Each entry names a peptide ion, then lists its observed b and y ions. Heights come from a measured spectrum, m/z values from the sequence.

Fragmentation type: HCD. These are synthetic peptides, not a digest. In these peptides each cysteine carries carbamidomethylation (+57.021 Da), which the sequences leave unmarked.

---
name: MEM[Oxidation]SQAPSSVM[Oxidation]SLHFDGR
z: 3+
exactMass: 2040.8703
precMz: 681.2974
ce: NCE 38
mzs: [175.12,232.14,261.09,316.15,347.17,408.13,489.73,494.24,495.16,539.26,582.78,626.29,631.29,674.82,710.34,744.38,831.41,978.45,1251.58,1348.63]
intensities: [181,1000,371,29,151,168,72,313,31,38,32,79,631,273,74,225,458,166,39,35]
ion: ["y1+","y2+","b2+","y5++","y3+","b3+","y8++","y4+","b4+","y9++","y10++","y11++","y5+","y12++","y13++","y6+","y7+","y8+","y11+","y12+"]

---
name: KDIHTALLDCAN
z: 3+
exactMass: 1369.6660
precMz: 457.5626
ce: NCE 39
mzs: [133.06,204.10,244.13,247.64,298.16,333.68,357.21,390.22,446.77,494.27,504.28,595.32,666.36,779.44,892.53,1007.55]
intensities: [1000,46,43,14,61,191,41,271,81,110,90,35,183,213,43,58]
ion: ["y1+","y2+","b2+","b4++","b5++","b6++","b3+","b7++","b8++","b4+","b9++","b5+","b6+","b7+","b8+","b9+"]

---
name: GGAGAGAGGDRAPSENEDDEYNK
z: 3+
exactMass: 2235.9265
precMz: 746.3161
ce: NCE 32
mzs: [115.05,147.11,186.09,243.11,261.16,314.15,371.17,442.20,553.26,668.29,670.27,783.32,783.84,869.86,898.37,912.36,933.89,962.40,988.90,997.92,1026.43,1155.44,1339.53]
intensities: [24,75,205,261,240,189,56,35,114,105,24,73,70,125,717,33,276,1000,21,180,278,28,52]
ion: ["b2+","y1+","b3+","b4+","y2+","b5+","b6+","b7+","y4+","y5+","y11++","y6+","y13++","y15++","y16++","y7+","y17++","y18++","b21++","y19++","y20++","y9+","y11+"]